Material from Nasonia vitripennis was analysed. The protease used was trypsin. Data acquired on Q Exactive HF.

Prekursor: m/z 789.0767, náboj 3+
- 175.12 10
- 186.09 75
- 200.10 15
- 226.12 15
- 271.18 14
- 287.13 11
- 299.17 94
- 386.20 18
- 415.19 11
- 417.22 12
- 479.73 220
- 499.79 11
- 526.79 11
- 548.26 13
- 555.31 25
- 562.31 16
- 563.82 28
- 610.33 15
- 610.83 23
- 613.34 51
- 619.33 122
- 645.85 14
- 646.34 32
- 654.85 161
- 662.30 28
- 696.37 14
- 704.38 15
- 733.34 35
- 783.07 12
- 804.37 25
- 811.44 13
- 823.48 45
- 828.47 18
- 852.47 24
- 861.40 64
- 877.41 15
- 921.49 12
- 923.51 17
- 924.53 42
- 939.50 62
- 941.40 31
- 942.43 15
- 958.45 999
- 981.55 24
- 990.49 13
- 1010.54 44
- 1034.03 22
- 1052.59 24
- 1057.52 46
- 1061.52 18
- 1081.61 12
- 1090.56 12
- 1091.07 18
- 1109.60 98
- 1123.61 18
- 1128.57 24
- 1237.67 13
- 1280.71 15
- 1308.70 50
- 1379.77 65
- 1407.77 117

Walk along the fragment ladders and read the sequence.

The precursor ion at m/z 789.0767 carries charge 3+, so its neutral mass is 2364.208 Da.

y series, read from the C-terminus, beginning at water plus a proton (19.018):
y1 175.12: +156.10 = R
y3 417.22: +242.10 = a gap (could be N + Q, in either order)
y4 548.26: +131.04 = M
y5 662.30: +114.04 = N
y6 733.34: +71.04 = A
y7 804.37: +71.03 = A
y8 861.40: +57.03 = G
y9 958.45: +97.05 = P
y10 1057.52: +99.07 = V
y11 1128.57: +71.05 = A
The gap from the last y ion to the whole peptide (MH+) is 1236.65, which corresponds to an unread stretch

Take a proton (1.007) as the start and read the b series from the N-terminus:
b2 186.09: +185.08 = a gap (could be A + N, or G + Q, in either order)
b3 299.17: +113.08 = L/I
b4 386.20: +87.03 = S
b6 613.34: +227.14 = a gap (could be A + R, or L/I + N, or Q + V, in either order)
b8 823.48: +210.14 = a gap (could be L/I + P, in either order)
b9 924.53: +101.05 = T
b10 981.55: +57.02 = G
b11 1109.60: +128.05 = Q
b12 1237.67: +128.07 = Q
b13 1308.70: +71.03 = A
b14 1407.77: +99.07 = V

Together the steps give [gap 185.08]LS[gap 227.14][gap 210.14]TGQQAVPGAANM[gap 242.10]R, with each open stretch written as its mass. I and L are not distinguished.

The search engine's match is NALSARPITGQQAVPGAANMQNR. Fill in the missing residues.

185.08: NA, 185.080 by calculation
227.14: AR, 227.138 by calculation
210.14: PI, 210.137 by calculation
242.10: QN, 242.102 by calculation
Peptide mass: 2364.208 Da (calculated).

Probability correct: 0.99
Annotated peaks:
175.12	y1
417.22	y3
548.26	y4
662.30	y5
733.34	y6
804.37	y7
861.40	y8
958.45	y9
479.73	y9^2
1057.52	y10
1128.57	y11
1034.03	y20^2
1090.56	y21^2
186.09	b2
299.17	b3
386.20	b4
613.34	b6
823.48	b8
924.53	b9
981.55	b10
1109.60	b11
555.31	b11^2
1237.67	b12
619.33	b12^2
1308.70	b13
654.85	b13^2
1407.77	b14
704.38	b14^2
852.47	b18^2
610.33	b12-H2O^2
610.83	b12-NH3^2
645.85	b13-H2O^2
646.34	b13-NH3^2
271.18	a3
1081.61	a11
1280.71	a13
1379.77	a14
783.07	precursor-H2O^3
200.10	int. QA
226.12	int. PGA
287.13	int. TGQ
415.19	int. TGQQ
1091.07	y21^2 iso1